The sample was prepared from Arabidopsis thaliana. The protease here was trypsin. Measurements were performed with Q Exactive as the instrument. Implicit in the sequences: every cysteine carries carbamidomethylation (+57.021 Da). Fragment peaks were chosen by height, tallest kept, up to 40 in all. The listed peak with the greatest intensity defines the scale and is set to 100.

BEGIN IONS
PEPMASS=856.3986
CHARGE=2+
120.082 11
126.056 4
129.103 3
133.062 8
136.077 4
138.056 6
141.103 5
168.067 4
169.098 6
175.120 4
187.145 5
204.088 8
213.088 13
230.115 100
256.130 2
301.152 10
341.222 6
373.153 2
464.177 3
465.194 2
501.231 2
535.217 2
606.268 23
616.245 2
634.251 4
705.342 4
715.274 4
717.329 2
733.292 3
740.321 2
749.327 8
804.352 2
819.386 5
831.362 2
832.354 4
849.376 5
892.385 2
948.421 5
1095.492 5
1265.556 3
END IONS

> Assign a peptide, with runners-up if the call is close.
TLPASM(+15.99)FENVPSCSR - 99%

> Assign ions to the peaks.
  606.268 y5
  120.082 F immonium
  749.327 y13(2+)
  1095.492 y9
  948.421 y8
  187.145 a2
  819.386 y7
  175.120 y1
  705.342 y6
  1265.556 y11-64
  717.329 y13-64(2+)
  256.130 int. PAS
  740.321 y13-18(2+)

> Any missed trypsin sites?
The peptide contains none.

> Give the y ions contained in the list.
y1, y5, y6, y7, y8, y9 and y13.